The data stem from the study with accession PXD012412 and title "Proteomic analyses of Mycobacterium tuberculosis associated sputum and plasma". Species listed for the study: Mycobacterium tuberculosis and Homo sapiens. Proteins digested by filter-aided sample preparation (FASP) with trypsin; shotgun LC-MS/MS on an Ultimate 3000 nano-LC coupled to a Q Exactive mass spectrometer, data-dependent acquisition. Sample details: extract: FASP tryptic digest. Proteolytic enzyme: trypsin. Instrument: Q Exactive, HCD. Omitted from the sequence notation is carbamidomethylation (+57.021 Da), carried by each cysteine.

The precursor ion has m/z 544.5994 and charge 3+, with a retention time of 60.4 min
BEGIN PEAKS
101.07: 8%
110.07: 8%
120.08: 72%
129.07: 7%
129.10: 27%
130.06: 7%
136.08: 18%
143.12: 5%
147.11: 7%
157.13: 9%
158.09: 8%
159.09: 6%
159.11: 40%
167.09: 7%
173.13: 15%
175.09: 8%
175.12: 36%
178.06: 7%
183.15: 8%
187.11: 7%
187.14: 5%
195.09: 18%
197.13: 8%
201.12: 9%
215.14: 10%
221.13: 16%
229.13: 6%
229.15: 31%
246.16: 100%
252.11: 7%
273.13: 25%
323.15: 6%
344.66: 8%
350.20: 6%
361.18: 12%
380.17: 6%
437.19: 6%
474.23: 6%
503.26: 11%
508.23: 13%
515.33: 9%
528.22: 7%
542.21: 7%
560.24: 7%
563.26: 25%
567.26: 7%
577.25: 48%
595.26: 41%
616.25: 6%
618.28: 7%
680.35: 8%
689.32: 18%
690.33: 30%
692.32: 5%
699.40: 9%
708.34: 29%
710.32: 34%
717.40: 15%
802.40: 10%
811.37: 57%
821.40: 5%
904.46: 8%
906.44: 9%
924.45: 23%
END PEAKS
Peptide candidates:
1. GHGAGGASILTFW[Oxidation]DAR (fairly confident, 90%)
PTMs: oxidation on W13 | Molecular formula: C72H106N22O22 | Calculated monoisotopic mass: 1630.7852 Da | Precursor error: -5.4 ppm | Observed mass: 1630.776 Da | Stretches of unproven order: G1-H2
Interpreted peaks: GA-CO internal 101.07 | immonium H 110.07 | immonium F 120.08 | GA internal 129.07 | y(1)-NH3 158.09 | immonium W 159.09 | a(2) 167.09 | SI-CO internal 173.13 | y(1) 175.12 | LT-CO internal 187.14 | b(2) 195.09 | LT-H2O internal 197.13 | SI internal 201.12 | LT internal 215.14 | y(2)-NH3 229.13 | y(2) 246.16 | b(3) 252.11 | y(4)-H2O++ 273.13 | b(4) 323.15 | y(3) 361.18 | b(5) 380.17 | b(6) 437.19 | b(7) 508.23 | y(4) 563.26 | a(8) 567.26 | b(8)-H2O 577.25 | b(8) 595.26 | a(9) 680.35 | b(9)-H2O 690.33 | y(5)-H2O 692.32 | b(9) 708.34 | y(5) 710.32 | y(6) 811.37 | b(11)-H2O 904.46 | y(7)-H2O 906.44 | y(7) 924.45